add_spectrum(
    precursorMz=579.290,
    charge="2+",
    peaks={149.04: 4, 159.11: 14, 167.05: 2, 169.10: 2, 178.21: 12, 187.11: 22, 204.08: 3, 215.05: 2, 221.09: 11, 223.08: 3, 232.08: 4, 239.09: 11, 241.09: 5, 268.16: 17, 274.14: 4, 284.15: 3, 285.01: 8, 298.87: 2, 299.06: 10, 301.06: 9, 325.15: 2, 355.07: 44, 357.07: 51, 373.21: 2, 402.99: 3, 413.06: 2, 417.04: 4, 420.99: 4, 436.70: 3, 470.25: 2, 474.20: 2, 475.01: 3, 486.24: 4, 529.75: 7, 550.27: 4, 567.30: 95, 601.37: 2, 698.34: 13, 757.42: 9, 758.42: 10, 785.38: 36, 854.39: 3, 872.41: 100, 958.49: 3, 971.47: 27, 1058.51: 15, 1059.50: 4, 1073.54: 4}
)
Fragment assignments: a2 159.11, b2-H2O 169.10, b2 187.11, b3-H2O 268.16, int(SVS) 274.14, y5^2 284.15, b4 373.21, y8^2 436.70, y4 470.25, y9^2 486.24, y10^2 529.75, y5-NH3 550.27, y5 567.30, y6 698.34, y7 785.38, y8-H2O 854.39, y8 872.41, y9 971.47, y10 1058.51
Possible sequences:
1. VSVSSMPGHTR (99%)
Chemical formula: C47H80N16O16S; Calculated mass: 1156.5659 Da; Bonds covered: 7 of 10; Precursor neutral mass: 1156.565 Da; Order taken from the database: G8-R11

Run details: The study's record names Spodoptera frugiperda and Trichoplusia ni. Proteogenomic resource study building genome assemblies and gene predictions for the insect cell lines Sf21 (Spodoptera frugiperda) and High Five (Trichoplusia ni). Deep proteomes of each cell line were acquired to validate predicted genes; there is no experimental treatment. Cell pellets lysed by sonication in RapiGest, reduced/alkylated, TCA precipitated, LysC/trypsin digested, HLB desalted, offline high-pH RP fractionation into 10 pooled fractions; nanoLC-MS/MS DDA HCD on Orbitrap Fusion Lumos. Sample conditions: strain: High Five; material: cells; extract: tryptic peptides, high pH reversed-phase prefractionated; method: MaxQuant Andromeda peak list, HCD FTMS. enzyme=trypsin. Fragment m/z values are singly charged equivalents where a charge could be assigned, and as recorded otherwise.